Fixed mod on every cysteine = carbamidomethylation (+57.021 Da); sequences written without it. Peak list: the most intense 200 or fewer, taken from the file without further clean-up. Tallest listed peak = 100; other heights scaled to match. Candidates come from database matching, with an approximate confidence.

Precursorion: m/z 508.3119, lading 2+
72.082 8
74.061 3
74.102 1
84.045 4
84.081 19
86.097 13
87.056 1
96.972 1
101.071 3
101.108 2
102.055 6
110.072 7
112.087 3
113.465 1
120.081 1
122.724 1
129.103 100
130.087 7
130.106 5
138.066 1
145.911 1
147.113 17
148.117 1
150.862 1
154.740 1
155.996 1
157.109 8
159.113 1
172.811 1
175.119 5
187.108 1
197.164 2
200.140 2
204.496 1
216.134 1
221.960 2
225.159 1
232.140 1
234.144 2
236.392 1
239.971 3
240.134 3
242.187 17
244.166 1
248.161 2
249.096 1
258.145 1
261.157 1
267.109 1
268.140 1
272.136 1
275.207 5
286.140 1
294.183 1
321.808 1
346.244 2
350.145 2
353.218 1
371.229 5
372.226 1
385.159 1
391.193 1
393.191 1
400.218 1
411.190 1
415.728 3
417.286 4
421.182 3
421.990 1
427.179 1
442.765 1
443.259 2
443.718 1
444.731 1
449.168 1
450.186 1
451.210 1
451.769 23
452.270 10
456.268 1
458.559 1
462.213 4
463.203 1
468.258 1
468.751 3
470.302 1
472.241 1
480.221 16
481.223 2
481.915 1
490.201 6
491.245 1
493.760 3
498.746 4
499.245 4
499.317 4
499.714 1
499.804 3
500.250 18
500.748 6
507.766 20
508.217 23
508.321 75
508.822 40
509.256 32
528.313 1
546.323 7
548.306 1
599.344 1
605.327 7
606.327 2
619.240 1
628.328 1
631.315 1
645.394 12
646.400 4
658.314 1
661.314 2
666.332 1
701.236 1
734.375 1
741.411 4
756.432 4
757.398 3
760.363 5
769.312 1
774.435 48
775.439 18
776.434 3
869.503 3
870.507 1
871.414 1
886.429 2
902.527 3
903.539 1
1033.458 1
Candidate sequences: {"LKEVEAAKK": "firm, 99%"}
Modified residues: none | Formula: C45H82N12O14 | Precursor error: +1.9 ppm | Bond coverage: 8 of 8 | Observed mass: 1014.609 Da | Residues whose order the peaks leave open: none
Peak identities:
147.11	y1
275.21	y2
346.24	y3
417.29	y4
546.32	y5
645.39	y6
774.44	y7
902.53	y8
451.77	y8 2+
242.19	b2
371.23	b3
470.30	b4
599.34	b5
741.41	b7
869.50	b8
129.10	y1-H2O
130.09	y1-NH3
528.31	y5-H2O
756.43	y7-H2O
442.77	y8-H2O 2+
443.26	y8-NH3 2+
225.16	b2-NH3
353.22	b3-H2O
499.80	p-NH3 2+
200.14	internal AK
240.13	internal KE-H2O
258.15	internal KE
400.22	internal EAAK
72.08	Imm-V
84.05	Imm-E-H2O
84.08	Imm-K-NH3
86.10	Imm-L/I
101.11	Imm-K
102.06	Imm-E
130.11	y1-H2O isotope
148.12	y1 isotope
452.27	y8 2+ isotope
646.40	y6 isotope
775.44	y7 isotope
870.51	b8 isotope

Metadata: The sample under study is from Homo sapiens. Sample details: material: glioblastoma cell line cells. Tandem mass spectra were obtained by HCD.